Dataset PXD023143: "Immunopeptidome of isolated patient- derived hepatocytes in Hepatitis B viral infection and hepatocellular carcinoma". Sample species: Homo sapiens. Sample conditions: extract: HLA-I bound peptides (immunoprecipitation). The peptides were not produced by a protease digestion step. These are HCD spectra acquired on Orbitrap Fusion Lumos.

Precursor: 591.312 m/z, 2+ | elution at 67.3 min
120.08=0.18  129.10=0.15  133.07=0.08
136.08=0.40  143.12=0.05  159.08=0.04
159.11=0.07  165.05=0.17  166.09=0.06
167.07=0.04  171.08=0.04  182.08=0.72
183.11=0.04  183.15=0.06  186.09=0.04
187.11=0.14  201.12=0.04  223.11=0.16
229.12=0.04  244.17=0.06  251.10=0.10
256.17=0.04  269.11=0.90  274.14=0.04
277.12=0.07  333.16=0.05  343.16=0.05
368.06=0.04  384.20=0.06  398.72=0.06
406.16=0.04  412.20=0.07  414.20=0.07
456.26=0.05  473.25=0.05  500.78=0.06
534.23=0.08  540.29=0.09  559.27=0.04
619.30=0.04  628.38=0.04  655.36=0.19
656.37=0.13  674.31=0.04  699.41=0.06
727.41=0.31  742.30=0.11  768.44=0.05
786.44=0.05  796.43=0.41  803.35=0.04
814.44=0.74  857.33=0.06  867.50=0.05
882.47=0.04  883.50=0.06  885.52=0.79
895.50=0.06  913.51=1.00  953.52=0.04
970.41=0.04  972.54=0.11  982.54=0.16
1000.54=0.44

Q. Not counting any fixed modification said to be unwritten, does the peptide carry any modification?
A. No modifications to list.

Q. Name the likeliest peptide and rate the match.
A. DAIRSLASVSY
Chance of being right: 0.98

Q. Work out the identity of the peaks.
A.
  182.08 y1
  269.11 y2
  882.47 y8
  456.26 b4
  656.37 b6
  727.41 b7
  814.44 b8
  913.51 b9
  1000.54 b10
  500.78 b10^2+
  251.10 y2-H2O
  796.43 b8-H2O
  398.72 b8-H2O^2+
  895.50 b9-H2O
  982.54 b10-H2O
  159.08 a2
  628.38 a6
  699.41 a7
  786.44 a8
  885.52 a9
  972.54 a10
  159.11 SV-CO internal
  183.11 SL-H2O internal
  187.11 SV internal
  201.12 SL internal
  274.14 SVS internal
  136.08 imm. Y

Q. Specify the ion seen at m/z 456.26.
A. The ion at m/z 456.26 is b4, corresponding to the first 4 residues (DAIR), charge 1+.

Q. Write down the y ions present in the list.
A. y1, y2 and y8.